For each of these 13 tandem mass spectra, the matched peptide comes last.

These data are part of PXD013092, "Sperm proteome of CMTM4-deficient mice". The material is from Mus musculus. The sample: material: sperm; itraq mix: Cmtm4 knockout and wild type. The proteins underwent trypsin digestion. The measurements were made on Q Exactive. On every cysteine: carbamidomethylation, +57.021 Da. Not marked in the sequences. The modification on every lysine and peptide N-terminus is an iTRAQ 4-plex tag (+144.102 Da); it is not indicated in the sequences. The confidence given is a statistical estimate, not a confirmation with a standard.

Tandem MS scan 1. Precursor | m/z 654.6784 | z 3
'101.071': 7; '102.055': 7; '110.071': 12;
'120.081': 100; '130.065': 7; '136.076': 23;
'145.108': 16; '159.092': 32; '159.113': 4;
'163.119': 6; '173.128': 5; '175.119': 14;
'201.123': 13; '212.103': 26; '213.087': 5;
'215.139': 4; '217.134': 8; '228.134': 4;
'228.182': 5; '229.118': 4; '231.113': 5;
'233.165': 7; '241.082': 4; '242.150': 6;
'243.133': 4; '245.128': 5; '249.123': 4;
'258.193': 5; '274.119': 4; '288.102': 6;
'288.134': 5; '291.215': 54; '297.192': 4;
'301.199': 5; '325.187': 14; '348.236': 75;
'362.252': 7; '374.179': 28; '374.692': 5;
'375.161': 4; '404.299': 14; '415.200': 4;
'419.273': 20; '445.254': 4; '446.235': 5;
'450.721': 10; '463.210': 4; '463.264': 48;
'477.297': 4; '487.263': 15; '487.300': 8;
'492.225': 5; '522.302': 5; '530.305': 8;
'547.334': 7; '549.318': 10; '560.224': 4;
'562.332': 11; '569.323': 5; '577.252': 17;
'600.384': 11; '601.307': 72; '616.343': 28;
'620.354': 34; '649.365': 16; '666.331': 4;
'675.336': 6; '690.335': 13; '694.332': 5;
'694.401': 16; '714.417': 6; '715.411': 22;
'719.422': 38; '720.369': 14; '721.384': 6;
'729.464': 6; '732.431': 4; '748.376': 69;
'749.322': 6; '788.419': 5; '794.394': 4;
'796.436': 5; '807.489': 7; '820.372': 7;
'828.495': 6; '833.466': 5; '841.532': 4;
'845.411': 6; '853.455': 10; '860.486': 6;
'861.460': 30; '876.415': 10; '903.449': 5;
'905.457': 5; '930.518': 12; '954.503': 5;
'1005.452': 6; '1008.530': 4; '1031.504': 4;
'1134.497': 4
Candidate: GGDINFLFTGFSVN(deam)GK
Estimated confidence: secure
Not ruled out: nothing close
Precursor error: -0.2 ppm; Matched intensity: 48%; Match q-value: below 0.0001; Source protein: BOS complex subunit NOMO1 (Nomo1, Q6GQT9); Residues: 111-126
Peak identities:
120.081 immonium F
145.108 cleaved tag
201.123 internal DI-28
228.134 internal IN
229.118 internal DI
231.113 internal FT-18
249.123 internal FT
291.215 y1
325.187 y5^2
348.236 y2
374.179 b3
445.254 y3-18
446.235 y3-17
463.264 y3
487.263 b4
562.332 y4
601.307 b5
649.365 y5
748.376 b6
796.436 y6
833.466 a7
853.455 y7
861.460 b7
954.503 y8
1008.530 b8

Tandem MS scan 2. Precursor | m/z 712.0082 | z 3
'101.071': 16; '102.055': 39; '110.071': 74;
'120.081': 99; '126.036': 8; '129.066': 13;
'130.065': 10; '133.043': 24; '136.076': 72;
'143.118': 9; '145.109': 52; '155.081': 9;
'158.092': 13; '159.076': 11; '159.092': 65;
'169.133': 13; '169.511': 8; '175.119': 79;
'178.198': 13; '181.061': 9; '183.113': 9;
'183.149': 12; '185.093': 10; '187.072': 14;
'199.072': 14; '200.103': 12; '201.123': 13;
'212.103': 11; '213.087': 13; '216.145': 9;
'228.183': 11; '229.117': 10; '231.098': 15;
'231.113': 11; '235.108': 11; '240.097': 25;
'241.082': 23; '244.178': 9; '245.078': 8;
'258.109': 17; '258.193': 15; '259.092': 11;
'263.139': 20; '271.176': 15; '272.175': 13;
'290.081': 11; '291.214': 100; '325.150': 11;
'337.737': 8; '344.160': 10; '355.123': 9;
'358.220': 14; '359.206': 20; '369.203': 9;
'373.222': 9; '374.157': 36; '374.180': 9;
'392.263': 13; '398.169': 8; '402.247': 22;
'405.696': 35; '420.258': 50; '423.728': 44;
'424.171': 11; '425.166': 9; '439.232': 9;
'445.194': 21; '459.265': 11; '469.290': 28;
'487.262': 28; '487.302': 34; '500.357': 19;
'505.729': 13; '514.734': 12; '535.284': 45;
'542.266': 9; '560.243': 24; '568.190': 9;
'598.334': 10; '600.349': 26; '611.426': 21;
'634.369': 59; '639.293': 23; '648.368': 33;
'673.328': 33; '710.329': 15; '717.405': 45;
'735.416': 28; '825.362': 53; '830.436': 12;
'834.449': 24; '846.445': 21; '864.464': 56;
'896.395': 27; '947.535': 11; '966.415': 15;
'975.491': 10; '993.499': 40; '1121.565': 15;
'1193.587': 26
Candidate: MFSEADACELWIDEK isolated at M+2
Estimated confidence: probable
Not ruled out: nothing close
Matched intensity: 31%; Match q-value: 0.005; Source protein: Spectrin beta chain, non-erythrocytic 1 (Sptbn1, Q62261); Residues: 854-868
Peak identities:
102.055 immonium E
120.081 immonium F
133.043 immonium C(cam)
145.109 cleaved tag
159.092 immonium W
258.109 internal ADA
291.214 y1
402.247 y2-18
420.258 y2
535.284 y3
639.293 b4
648.368 y4
710.329 b5
825.362 b6
834.449 y5
896.395 b7
947.535 y6

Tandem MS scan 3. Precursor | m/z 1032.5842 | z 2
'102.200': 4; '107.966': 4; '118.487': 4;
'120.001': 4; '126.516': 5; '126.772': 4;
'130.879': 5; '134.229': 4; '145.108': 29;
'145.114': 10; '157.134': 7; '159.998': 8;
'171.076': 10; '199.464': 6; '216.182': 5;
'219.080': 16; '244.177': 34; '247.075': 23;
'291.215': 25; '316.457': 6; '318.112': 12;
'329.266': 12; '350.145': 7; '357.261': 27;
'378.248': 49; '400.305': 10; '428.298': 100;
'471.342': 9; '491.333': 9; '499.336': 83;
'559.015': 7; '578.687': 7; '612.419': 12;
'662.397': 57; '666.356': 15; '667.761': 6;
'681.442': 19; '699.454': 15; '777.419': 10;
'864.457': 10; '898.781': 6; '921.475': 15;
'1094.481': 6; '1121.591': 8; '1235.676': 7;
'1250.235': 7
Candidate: VIAAISMLSLGSN(deam)GNLSK
Estimated confidence: secure
Not ruled out: nothing close
Precursor error: -0.1 ppm; Matched intensity: 75%; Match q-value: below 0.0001; Source protein: Alpha-1-antitrypsin 1-6 (Serpina1f, Q9DCQ7); Residues: 75-92
Peak identities:
145.108 cleaved tag
216.182 a1
219.080 internal SM
244.177 b1
291.215 y1
329.266 a2
357.261 b2
378.248 y2
400.305 a3
428.298 b3
471.342 a4
491.333 y3
499.336 b4
612.419 b5
662.397 y5
681.442 b6-18
699.454 b6
777.419 y6
864.457 y7
921.475 y8
1121.591 y10

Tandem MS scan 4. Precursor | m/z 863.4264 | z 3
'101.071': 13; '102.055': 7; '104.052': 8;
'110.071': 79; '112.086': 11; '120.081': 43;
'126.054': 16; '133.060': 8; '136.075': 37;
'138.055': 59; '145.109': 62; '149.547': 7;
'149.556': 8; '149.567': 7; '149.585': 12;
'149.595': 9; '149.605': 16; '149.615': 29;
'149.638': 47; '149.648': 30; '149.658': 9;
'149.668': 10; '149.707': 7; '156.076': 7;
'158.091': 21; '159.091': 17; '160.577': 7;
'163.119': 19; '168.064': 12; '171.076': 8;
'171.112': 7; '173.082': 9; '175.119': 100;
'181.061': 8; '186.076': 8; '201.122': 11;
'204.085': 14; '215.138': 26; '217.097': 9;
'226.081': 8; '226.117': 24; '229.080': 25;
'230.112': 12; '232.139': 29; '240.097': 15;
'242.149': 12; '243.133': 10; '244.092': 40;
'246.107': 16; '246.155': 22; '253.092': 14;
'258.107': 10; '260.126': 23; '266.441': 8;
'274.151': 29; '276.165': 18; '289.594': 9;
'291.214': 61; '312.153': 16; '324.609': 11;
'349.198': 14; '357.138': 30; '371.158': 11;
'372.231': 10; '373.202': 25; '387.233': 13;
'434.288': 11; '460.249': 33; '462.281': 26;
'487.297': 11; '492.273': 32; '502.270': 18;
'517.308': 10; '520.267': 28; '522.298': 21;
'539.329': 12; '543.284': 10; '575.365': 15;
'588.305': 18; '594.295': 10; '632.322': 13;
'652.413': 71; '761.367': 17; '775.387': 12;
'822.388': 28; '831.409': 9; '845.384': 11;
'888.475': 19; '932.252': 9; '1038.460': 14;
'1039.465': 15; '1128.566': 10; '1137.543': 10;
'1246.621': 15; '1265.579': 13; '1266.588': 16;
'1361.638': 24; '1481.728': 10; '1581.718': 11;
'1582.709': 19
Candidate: ELSSAESQLHDTQELLQEETR isolated at M+1
Estimated confidence: probable
Not ruled out: nothing close
Matched intensity: 25%; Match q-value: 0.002; Source protein: Myosin-14 (Myh14, Q6URW6); Residues: 1330-1350
Peak identities:
101.071 immonium Q
102.055 immonium E
110.071 immonium H
112.086 immonium R-17
145.109 cleaved tag
158.091 y1-17
175.119 y1
246.107 internal SSA
246.155 a1
274.151 b1
276.165 y2
387.233 b2
543.284 b4-18
761.367 b6
775.387 y6
888.475 y7
1246.621 y10
1361.638 y11

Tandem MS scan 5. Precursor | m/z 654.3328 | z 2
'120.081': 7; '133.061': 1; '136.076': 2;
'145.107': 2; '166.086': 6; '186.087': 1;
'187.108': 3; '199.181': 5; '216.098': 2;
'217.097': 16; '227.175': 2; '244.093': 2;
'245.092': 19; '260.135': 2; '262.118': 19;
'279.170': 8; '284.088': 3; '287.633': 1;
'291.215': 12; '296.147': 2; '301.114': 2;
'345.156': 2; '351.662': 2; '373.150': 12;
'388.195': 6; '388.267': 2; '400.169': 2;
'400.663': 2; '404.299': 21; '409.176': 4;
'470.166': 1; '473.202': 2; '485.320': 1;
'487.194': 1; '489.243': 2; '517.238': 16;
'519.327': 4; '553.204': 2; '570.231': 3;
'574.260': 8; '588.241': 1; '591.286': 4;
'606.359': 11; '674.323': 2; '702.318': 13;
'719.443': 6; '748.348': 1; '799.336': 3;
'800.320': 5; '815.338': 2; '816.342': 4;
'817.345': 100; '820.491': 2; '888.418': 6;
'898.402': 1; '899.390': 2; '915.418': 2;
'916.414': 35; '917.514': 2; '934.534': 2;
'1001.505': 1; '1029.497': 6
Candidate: DQEGQDVLLF
Estimated confidence: secure
Not ruled out: nothing close
Precursor error: -1.2 ppm; Matched intensity: 58%; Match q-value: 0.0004; Source protein: ATP synthase F(1) complex catalytic subunit beta, mitochondrial (Atp5f1b, P56480); Residues: 295-304
Peak identities:
120.081 immonium F
166.086 y1
186.087 internal GQ
199.181 internal LL-28
216.098 internal QD-28
227.175 internal LL
244.093 internal QD
260.135 b1
279.170 y2
301.114 internal GQD
388.195 b2
489.243 a3
517.238 b3
574.260 b4
674.323 a5
702.318 b5
799.336 b6-18
800.320 b6-17
817.345 b6
888.418 a7
898.402 b7-18
899.390 b7-17
916.414 b7
1001.505 a8
1029.497 b8

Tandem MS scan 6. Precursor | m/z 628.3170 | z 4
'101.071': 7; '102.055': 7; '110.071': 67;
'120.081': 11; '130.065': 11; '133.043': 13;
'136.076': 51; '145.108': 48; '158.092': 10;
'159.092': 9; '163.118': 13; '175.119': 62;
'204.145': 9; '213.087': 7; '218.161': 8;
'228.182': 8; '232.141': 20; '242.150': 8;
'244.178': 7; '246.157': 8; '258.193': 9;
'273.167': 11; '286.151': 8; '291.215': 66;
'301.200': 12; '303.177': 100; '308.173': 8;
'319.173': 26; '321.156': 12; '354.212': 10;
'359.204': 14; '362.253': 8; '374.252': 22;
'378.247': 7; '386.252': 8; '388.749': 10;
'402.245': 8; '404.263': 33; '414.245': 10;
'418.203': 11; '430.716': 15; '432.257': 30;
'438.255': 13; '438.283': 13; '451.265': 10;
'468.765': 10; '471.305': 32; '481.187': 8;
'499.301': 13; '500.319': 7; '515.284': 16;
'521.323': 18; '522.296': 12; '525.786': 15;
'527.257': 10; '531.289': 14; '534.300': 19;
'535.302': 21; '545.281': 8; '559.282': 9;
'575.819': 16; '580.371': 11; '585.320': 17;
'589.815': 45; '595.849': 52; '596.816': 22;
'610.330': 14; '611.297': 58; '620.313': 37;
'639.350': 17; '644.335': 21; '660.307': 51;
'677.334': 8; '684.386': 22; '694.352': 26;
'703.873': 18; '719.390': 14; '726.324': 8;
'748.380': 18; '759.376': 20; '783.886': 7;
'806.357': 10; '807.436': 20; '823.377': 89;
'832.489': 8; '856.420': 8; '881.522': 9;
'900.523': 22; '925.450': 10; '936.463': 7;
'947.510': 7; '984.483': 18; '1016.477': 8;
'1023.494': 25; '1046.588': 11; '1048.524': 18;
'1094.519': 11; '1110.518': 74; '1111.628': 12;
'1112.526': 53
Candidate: YKPVCNQVECHLYLN(deam)QR
Estimated confidence: secure
Not ruled out: nothing close
Precursor error: -2.4 ppm; Matched intensity: 29%; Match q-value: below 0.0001
Peak identities:
101.071 immonium Q
102.055 immonium E
110.071 immonium H
133.043 immonium C(cam)
136.076 immonium Y
145.108 cleaved tag
158.092 y1-17
175.119 y1
286.151 y2-17
303.177 y2
308.173 b1
388.749 b4^2
418.203 y3
468.765 b5^2
525.786 b6^2
531.289 y4
580.371 b2
589.815 b7^2
639.350 b8^2
694.352 y5
703.873 b9^2
783.886 b10^2
807.436 y6

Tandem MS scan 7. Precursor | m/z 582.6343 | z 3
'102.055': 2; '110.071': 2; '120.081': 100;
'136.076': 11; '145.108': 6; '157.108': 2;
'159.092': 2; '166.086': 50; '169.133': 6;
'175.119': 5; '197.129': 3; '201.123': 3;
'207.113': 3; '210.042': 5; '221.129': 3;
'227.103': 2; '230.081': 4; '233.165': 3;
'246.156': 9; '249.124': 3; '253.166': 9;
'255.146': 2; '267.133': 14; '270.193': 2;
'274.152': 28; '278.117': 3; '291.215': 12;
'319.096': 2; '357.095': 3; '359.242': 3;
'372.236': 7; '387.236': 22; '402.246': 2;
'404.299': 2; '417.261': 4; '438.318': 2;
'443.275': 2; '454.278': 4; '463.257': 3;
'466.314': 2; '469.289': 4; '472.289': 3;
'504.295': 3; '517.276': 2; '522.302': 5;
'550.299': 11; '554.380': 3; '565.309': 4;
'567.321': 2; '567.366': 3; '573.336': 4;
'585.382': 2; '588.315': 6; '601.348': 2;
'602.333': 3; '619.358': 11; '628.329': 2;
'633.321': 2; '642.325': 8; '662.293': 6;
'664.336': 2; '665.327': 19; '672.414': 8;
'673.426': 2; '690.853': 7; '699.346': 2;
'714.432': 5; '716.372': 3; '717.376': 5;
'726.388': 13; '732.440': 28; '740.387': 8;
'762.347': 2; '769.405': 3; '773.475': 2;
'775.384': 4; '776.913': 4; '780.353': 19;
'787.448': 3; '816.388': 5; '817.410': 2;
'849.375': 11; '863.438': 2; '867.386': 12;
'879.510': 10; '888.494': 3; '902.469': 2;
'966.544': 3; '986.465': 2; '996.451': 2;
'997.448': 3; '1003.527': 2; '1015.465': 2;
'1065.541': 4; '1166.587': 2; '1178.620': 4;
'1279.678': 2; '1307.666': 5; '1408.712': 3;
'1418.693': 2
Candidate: EIYDDSFIRPVTF
Estimated confidence: secure
Not ruled out: nothing close
Precursor error: +1.0 ppm; Matched intensity: 68%; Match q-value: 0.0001; Source protein: UDP-glucose:glycoprotein glucosyltransferase 1 (Uggt1, Q6P5E4); Residues: 751-763
Peak identities:
102.055 immonium E
120.081 immonium F
136.076 immonium Y
145.108 cleaved tag
166.086 y1
169.133 internal PV-28
197.129 internal PV
201.123 internal VT
246.156 a1
249.124 y2-18
267.133 y2
270.193 internal IR
274.152 b1
359.242 a2
387.236 b2
417.261 internal FIR
454.278 internal RPVT
463.257 y4
466.314 internal IRPV
504.295 internal SFIR
522.302 a3
550.299 b3
601.348 y5-18
602.333 y5-17
619.358 y5
633.321 b9-18^2
642.325 b9^2
665.327 b4
690.853 b10^2
714.432 y6-18
732.440 y6
740.387 b11^2
762.347 b5-18
780.353 b5
849.375 b6-18
867.386 b6
879.510 y7
966.544 y8
996.451 b7-18
997.448 b7-18+i

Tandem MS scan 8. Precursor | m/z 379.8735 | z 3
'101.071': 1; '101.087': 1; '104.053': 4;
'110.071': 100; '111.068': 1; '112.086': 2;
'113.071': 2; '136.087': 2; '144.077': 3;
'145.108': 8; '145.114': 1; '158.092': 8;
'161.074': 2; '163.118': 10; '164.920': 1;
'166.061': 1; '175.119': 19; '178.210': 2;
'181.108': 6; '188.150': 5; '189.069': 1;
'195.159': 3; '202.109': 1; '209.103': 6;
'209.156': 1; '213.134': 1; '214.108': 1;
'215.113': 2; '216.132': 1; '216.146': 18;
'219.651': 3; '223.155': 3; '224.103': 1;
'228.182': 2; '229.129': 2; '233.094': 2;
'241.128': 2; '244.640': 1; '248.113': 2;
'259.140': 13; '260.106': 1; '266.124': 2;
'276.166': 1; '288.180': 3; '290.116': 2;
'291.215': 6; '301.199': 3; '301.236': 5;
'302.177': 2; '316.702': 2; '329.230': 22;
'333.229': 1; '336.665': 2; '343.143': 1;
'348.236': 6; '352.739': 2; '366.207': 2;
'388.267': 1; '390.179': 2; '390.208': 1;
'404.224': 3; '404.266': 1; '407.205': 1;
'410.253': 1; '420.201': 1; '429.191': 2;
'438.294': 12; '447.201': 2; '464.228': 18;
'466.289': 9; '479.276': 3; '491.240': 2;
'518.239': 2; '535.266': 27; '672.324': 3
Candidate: AIHHAGMTR
Estimated confidence: secure
Not ruled out: nothing close
Precursor error: -0.7 ppm; Matched intensity: 77%; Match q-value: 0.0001; Source protein: U5 small nuclear ribonucleoprotein 200 kDa helicase (Snrnp200, Q6P4T2); Residues: 783-791
Peak identities:
104.053 immonium M
110.071 immonium H
112.086 immonium R-17
145.108 cleaved tag
158.092 y1-17
161.074 internal GM-28
175.119 y1
181.108 internal HA-28
188.150 a1
189.069 internal GM
209.103 internal HA
216.146 b1
224.103 y4-17^2
233.094 internal MT
259.140 y2-17
260.106 internal AGM
266.124 internal HAG
276.166 y2
290.116 internal GMT
301.236 a2
302.177 b4^2
329.230 b2
336.665 y6^2
366.207 b6^2
390.179 y3-17
407.205 y3
438.294 a3
447.201 y4-17
464.228 y4
466.289 b3
518.239 y5-17
535.266 y5
672.324 y6

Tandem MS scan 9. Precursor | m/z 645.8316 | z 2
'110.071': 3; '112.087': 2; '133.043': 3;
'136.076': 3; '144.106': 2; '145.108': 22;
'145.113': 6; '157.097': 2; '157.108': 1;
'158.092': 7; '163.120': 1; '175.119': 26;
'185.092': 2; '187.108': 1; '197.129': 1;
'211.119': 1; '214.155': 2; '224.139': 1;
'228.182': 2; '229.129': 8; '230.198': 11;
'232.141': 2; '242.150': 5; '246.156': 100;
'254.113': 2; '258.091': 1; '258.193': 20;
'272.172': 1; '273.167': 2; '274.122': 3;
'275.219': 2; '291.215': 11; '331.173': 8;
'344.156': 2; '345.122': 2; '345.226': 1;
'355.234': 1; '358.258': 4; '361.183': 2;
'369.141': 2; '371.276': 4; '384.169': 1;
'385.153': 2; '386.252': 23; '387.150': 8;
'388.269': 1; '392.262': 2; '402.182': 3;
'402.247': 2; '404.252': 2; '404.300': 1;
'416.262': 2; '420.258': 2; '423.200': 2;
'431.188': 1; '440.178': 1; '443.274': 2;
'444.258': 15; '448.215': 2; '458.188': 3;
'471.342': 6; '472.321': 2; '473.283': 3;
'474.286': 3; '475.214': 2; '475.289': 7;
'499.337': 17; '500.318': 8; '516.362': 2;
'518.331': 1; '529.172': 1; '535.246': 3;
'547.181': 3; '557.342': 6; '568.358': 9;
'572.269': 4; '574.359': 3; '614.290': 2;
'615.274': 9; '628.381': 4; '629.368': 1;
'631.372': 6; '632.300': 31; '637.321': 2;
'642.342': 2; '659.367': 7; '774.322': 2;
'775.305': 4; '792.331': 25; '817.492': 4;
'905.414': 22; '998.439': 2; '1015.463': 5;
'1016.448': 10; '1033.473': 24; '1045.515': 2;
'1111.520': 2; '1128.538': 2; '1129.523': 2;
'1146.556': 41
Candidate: LQLCPSSDAR
Estimated confidence: secure
Not ruled out: nothing close
Precursor error: -2.6 ppm; Matched intensity: 68%; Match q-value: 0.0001; Source protein: Golgi-associated RAB2B interactor protein 3 (Garin3, Q5STT6); Residues: 159-168
Peak identities:
112.087 immonium R-17
133.043 immonium C(cam)
145.108 cleaved tag
157.097 internal PS-28
157.108 y1-18
158.092 y1-17
175.119 y1
185.092 internal PS
214.155 internal QL-28
229.129 y2-17
230.198 a1
242.150 internal QL
246.156 y2
258.091 internal CP
258.193 b1
274.122 internal LC
344.156 y3-17
345.122 internal CPS
358.258 a2
361.183 y3
386.252 b2
387.150 internal PSSD
402.182 internal QLC
431.188 y4-17
448.215 y4
458.188 internal PSSDA
471.342 a3
499.337 b3
535.246 y5
614.290 y6-18
615.274 y6-17
631.372 a4
632.300 y6
637.321 precursor-17^2
642.342 b4-17
659.367 b4
774.322 y7-18
775.305 y7-17
792.331 y7
905.414 y8
1015.463 y9-18
1016.448 y9-17
1033.473 y9
1045.515 b8

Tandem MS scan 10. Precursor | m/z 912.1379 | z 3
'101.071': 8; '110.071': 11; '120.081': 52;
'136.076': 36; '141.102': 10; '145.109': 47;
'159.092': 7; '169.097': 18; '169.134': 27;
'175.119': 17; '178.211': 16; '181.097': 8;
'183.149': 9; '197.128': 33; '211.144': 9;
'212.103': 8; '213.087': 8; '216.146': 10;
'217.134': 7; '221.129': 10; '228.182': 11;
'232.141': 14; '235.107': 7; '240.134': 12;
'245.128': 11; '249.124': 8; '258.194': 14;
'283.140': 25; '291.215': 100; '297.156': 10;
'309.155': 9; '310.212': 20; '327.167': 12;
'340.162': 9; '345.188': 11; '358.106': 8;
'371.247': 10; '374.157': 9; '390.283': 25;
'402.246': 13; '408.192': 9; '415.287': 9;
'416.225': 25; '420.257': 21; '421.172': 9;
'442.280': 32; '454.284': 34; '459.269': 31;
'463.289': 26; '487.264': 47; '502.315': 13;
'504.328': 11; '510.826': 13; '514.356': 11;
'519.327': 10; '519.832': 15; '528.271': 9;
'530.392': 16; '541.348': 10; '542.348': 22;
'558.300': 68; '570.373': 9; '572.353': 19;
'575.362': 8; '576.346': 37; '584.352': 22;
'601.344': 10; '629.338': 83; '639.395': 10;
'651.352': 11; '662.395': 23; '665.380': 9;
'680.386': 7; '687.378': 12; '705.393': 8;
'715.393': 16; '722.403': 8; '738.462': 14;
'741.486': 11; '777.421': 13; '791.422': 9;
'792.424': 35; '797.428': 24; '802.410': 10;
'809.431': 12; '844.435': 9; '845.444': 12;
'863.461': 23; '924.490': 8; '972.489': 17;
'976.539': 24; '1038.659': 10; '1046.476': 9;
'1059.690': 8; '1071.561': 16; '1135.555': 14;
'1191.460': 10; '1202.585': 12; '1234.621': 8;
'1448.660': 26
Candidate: IPFYGSYTEMDPVIIASEGVEK isolated at M+1
Estimated confidence: secure
Not ruled out: nothing close
Matched intensity: 33%; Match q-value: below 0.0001
Peak identities:
120.081 immonium F
136.076 immonium Y
145.109 cleaved tag
258.194 b1
291.215 y1
310.212 internal PVI
402.246 y2-18
408.192 internal PFY
420.257 y2
502.315 b3
519.327 y3
576.346 y4
665.380 b4
687.378 y5-18
705.393 y5
722.403 b5
791.422 b6-18
792.424 y6
809.431 b6
845.444 y7-18
863.461 y7
972.489 b7
976.539 y8
1202.585 b9
1448.660 b11

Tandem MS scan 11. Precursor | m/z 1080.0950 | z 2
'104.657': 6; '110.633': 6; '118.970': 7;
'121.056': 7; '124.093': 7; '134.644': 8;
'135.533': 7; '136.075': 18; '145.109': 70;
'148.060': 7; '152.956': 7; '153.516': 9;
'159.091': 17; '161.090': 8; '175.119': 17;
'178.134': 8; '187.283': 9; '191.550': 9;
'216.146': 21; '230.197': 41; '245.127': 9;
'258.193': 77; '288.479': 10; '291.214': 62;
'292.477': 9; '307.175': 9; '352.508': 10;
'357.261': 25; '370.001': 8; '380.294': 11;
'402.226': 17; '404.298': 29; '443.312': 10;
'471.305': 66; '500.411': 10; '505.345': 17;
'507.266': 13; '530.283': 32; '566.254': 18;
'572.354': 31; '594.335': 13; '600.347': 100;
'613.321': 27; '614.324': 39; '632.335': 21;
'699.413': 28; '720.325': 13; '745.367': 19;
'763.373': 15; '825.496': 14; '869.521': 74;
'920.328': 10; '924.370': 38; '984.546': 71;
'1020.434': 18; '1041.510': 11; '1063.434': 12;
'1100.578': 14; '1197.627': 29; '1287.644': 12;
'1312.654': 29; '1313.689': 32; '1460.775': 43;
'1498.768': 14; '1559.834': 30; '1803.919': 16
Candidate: LVNEVFTIDDTLQTLK, carrying a sodium ion in place of a proton (+21.982 Da) at an undetermined site
Estimated confidence: probable
Not ruled out: nothing close
Source protein: Tektin-5 (Tekt5, G5E8A8); Residues: 416-431
Peak identities:
145.109 cleaved tag
230.197 a1
258.193 b1
291.214 y1
357.261 b2
404.298 y2
443.312 a3
471.305 b3
505.345 y3
572.354 a4
600.347 b4
699.413 b5
984.546 y7
1312.654 b10
1313.689 y10
1460.775 y11
1559.834 y12

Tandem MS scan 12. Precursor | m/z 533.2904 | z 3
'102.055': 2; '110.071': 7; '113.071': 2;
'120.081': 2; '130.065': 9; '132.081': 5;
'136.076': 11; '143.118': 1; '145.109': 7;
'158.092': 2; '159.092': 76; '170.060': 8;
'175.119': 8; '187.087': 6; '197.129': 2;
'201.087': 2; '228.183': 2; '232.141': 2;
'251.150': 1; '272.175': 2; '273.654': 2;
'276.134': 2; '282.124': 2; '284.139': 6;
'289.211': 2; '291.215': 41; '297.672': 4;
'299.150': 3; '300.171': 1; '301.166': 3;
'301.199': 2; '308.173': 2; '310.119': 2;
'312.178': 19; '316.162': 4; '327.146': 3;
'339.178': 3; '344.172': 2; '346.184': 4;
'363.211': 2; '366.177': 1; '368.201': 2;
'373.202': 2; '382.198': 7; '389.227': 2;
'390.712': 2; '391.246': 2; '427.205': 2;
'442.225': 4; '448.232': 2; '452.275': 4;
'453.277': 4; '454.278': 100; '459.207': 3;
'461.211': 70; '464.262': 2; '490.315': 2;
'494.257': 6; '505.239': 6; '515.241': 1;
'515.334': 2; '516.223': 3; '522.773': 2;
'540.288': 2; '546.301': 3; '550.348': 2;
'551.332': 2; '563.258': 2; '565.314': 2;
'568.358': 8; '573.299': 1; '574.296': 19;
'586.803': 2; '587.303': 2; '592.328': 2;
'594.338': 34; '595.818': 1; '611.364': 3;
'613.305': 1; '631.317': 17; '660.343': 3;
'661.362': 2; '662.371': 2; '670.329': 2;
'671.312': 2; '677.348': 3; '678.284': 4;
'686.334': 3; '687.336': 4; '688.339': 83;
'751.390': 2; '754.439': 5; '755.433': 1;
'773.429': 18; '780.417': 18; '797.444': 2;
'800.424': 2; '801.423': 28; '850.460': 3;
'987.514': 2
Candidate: SNDIGGLWR(cit)YK
Estimated confidence: probable
Not ruled out: nothing close
Precursor error: -0.6 ppm; Matched intensity: 70%; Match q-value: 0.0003; Source protein: Flavin-containing monooxygenase (Gm4846, B2RWH8); Residues: 35-45
Peak identities:
136.076 immonium Y
145.109 cleaved tag
159.092 immonium W
232.141 b1
272.175 internal LW-28
291.215 y1
297.672 y3-17^2
300.171 internal LW
344.172 internal WR(cit)
346.184 b2
390.712 y4-17^2
454.278 y2
461.211 b3
546.301 a4
574.296 b4
594.338 y3-17
611.364 y3
613.305 b5-18
631.317 b5
660.343 a6
670.329 b6-18
671.312 b6-17
688.339 b6
773.429 a7
780.417 y4-17
797.444 y4
801.423 b7

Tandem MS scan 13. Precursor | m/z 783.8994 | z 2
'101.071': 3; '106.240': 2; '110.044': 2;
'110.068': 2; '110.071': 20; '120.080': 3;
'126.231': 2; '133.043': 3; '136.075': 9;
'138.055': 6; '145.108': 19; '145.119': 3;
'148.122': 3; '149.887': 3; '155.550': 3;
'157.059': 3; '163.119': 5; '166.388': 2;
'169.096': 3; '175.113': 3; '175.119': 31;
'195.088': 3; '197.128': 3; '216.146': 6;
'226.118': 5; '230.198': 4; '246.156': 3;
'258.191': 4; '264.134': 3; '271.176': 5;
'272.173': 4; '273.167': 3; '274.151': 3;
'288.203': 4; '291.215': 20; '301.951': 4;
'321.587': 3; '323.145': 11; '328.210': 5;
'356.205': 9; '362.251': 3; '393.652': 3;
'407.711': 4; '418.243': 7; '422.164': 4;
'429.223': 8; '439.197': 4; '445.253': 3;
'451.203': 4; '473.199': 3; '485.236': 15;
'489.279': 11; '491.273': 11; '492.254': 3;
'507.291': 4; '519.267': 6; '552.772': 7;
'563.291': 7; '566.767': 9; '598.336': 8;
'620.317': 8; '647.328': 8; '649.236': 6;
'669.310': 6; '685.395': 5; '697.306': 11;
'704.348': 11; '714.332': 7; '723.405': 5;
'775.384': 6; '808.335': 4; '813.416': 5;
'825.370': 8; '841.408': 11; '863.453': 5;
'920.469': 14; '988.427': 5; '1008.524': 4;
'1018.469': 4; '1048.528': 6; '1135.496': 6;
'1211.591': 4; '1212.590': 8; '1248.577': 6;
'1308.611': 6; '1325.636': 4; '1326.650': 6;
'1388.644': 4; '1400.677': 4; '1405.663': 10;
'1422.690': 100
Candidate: PNYQGHQYFLR
Estimated confidence: secure
Not ruled out: nothing close
Precursor error: -1.2 ppm; Matched intensity: 41%; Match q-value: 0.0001
Peak identities:
101.071 immonium Q
110.071 immonium H
120.080 immonium F
136.075 immonium Y
145.108 cleaved tag
175.119 y1
271.176 y2-17
288.203 y2
323.145 internal QGH
328.210 a2
356.205 b2
418.243 y3-17
439.197 internal QYF
451.203 internal QGHQ
485.236 b7^2
491.273 a3
519.267 b3
566.767 b8^2
598.336 y4
647.328 b4
704.348 b5
775.384 precursor-17^2
813.416 a6
841.408 b6
863.453 y6
920.469 y7
1048.528 y8
1211.591 y9
1308.611 y10-17
1325.636 y10
1326.650 y10+i